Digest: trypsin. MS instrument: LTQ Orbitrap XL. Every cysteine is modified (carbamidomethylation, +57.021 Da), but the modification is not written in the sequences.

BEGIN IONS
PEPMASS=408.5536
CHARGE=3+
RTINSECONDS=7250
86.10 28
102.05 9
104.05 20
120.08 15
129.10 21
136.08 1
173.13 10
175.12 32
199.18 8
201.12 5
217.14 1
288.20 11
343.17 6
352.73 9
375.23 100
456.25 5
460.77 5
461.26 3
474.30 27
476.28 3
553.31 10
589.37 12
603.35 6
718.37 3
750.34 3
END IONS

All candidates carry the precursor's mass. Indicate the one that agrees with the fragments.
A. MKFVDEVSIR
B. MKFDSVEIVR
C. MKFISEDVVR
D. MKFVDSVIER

A, that is, MKFVDEVSIR.

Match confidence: very strong, 99%
Identified fragments:
m/z 86.10: immonium L/I
m/z 102.05: immonium E
m/z 104.05: immonium M
m/z 120.08: immonium F
m/z 173.13: internal SI-28
m/z 175.12: y1
m/z 201.12: internal SI
m/z 288.20: y2
m/z 375.23: y3
m/z 474.30: y4
m/z 603.35: y5
m/z 718.37: y6
m/z 750.34: b6